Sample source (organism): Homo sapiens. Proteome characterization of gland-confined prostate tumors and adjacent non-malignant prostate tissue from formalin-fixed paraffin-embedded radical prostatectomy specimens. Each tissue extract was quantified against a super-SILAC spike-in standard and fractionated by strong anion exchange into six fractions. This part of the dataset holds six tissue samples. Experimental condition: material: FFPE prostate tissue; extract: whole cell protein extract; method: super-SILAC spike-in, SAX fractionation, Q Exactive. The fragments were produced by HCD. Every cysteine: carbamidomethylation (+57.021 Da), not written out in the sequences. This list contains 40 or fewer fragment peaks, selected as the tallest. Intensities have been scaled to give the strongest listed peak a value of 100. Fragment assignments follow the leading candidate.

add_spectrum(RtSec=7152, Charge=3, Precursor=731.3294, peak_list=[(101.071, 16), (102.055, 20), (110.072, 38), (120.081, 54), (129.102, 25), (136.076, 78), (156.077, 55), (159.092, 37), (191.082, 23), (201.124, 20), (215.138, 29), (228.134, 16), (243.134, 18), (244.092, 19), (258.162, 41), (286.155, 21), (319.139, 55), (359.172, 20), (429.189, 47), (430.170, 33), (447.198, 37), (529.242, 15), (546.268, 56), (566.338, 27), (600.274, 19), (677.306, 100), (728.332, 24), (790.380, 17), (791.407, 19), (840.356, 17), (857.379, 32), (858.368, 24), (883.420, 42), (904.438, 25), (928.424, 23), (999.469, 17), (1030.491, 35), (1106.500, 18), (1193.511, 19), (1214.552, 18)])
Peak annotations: 677.31 y5, 136.08 immonium Y, 546.27 y4, 156.08 y1, 319.14 y2, 429.19 y3-H2O, 258.16 a2, 110.07 immonium H, 447.20 y3, 159.09 immonium W, 430.17 y3-NH3, 857.38 b7, 904.44 y7, 728.33 b6, 928.42 b8, 286.16 b2, 102.06 immonium E, 359.17 internal NIM, 244.09 internal NE, 1193.51 y10, 600.27 b5, 1106.50 y9, 999.47 b9, 840.36 b7-NH3, 790.38 y6, 101.07 immonium Q, 228.13 internal NI, 529.24 b4
Candidate: WVNEAQEAASSDNIMVQYH, high
Modified residues: none
Theoretical neutral mass: 2190.9640 Da
Mass error: +1.1 ppm
Matched intensity: 73%
Protein: Coatomer subunit gamma-1 (COPG1, Q9Y678)
Residues: 177-195
Neutral mass: 2190.966 Da